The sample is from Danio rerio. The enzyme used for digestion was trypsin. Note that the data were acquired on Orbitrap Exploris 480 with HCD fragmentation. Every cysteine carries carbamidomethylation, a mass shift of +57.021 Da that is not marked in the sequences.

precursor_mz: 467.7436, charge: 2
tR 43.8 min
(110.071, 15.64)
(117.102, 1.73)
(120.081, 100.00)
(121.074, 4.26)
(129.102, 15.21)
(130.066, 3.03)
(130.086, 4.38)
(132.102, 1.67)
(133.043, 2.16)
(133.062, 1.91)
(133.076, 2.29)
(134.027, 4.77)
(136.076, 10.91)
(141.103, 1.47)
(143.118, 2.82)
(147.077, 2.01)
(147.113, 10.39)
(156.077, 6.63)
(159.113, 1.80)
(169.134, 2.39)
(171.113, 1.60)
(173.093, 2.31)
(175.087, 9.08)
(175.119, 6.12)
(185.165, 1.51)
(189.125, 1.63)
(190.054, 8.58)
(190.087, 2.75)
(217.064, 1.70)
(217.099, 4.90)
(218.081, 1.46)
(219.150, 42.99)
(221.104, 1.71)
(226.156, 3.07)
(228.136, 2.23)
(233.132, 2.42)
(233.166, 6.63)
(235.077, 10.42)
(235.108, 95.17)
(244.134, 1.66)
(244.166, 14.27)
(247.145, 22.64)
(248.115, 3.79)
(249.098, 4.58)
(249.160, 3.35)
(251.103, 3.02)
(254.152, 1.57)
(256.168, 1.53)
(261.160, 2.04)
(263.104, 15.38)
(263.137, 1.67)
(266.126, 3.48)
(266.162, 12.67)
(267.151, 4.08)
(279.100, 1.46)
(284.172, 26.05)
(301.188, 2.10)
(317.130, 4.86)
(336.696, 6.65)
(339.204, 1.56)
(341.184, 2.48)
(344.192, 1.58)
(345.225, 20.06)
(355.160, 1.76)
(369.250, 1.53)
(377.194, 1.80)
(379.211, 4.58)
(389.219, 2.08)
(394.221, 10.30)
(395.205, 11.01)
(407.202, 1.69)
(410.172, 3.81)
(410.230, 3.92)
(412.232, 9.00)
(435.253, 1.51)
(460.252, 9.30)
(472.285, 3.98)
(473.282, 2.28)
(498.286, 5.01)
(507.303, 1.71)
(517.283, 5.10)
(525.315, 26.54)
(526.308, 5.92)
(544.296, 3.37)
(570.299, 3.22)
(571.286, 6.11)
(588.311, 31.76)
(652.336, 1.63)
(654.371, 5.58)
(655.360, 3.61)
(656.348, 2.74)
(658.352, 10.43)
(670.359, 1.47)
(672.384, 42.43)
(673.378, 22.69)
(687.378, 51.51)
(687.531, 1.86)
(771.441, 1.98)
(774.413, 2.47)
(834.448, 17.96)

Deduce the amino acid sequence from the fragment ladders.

For precursor m/z 467.7436 and charge 2+: neutral mass 933.473 Da.

From a start of water plus a proton (19.018), the y ions read from the C-terminal end:
y1 147.113: +128.095 = K
y2 284.172: +137.059 = H
y3 412.232: +128.060 = Q
y4 525.315: +113.083 = L/I
y5 672.384: +147.069 = F
Subtract the last y ion from the whole peptide (MH+): 262.10 = perhaps D + F, or M + M (order unknown)

With a proton (1.007) as the starting point, the b ladder from the N-terminus reads:
b2 263.104: +262.097 = perhaps D + F, or M + M (order unknown)
b3 410.172: +147.068 = F

The steps fix <gap 262.097>FLQHK, where a mass stands for residues that they leave open. L stands for leucine or isoleucine, which have the same mass.

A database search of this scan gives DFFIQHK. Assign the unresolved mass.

Gap 262.097 -> DF (262.095)
Peptide mass: 933.471 Da (calculated).

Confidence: 99%
Peak identities: 110.071 = immonium H, 120.081 = immonium F, 129.102 = y1-H2O, 130.086 = y1-NH3, 147.113 = y1, 233.166 = FI-CO internal, 235.108 = a2, 261.160 = FI internal, 263.104 = b2, 266.126 = QH internal, 266.162 = y2-H2O, 284.172 = y2, 336.696 = y5++, 379.211 = IQH internal, 389.219 = FIQ internal, 394.221 = y3-H2O, 395.205 = y3-NH3, 410.172 = b3, 410.230 = y6++, 412.232 = y3, 507.303 = y4-H2O, 525.315 = y4, 655.360 = y5-NH3, 672.384 = y5